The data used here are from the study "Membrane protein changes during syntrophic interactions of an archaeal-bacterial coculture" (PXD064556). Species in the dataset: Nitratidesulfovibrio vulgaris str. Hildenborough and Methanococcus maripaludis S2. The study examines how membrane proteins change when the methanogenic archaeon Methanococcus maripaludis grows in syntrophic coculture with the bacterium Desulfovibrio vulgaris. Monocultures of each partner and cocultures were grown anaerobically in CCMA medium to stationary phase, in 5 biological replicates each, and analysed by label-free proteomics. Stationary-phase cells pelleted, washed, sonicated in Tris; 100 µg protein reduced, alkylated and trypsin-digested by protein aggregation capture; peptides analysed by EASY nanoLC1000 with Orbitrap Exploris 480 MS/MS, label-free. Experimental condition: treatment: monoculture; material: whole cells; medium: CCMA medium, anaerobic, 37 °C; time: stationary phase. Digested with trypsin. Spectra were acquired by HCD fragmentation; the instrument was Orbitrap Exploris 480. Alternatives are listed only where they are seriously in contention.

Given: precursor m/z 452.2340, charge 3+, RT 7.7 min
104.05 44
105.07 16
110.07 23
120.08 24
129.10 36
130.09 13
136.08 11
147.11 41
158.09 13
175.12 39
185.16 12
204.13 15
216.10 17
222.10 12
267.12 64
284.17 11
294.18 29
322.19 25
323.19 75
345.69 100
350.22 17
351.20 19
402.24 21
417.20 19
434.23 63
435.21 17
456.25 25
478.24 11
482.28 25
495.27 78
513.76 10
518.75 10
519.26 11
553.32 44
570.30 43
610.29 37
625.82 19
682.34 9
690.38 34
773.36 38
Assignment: SQLDTKDKYEK
Confidence: high, 99%
Runners-up: nothing close
Mods: none
Monoisotopic mass: 1353.6776 Da
Intensity explained: 19%
Backbone bonds with an ion: 5 of 10
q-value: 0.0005
Taxon: Methanococcus maripaludis
Precursor neutral mass: 1353.680 Da
Stretches of unproven order: S1-Q2, T5-K6, D7-E10
Peak assignments: 570.30 y9++ | 147.11 y1 | 129.10 y1-H2O | 456.25 y7++ | 625.82 y10-NH3++ | 216.10 b2 | 130.09 y1-NH3 | 136.08 imm(Y) | 513.76 y8++ | 682.34 y5